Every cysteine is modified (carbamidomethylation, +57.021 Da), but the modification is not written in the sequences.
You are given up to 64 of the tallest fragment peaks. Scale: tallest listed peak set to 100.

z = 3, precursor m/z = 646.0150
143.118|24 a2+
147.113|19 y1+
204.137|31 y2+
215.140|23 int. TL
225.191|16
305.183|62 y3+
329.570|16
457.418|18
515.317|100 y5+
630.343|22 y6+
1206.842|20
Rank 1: VASHTLNYGHIIDPLTGK
Match probability: 0.90
Alternatives: none found
Formula: C87H138N24O26
Calculated mass: 1935.0214 Da
Error: +0.9 ppm
Explained intensity: 80%
Bond coverage: 5 of 17
Protein: tRNA modification GTPase MnmE (mnmE, Q04KR8)
Species: Streptococcus pneumoniae
Measured neutral mass: 1935.023 Da
Order taken from the database: V1-I12, P14-L15

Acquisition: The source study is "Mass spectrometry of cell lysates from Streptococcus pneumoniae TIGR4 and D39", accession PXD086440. The study covers Streptococcus pneumoniae TIGR4 and Streptococcus pneumoniae D39. Sample conditions: strain: TIGR4; genotype: wild type; material: cell lysate; extract: size-exclusion fractions 4-5, >10 kDa, SDS-PAGE band. Digest: trypsin. For these measurements the instrument was Q Exactive HF.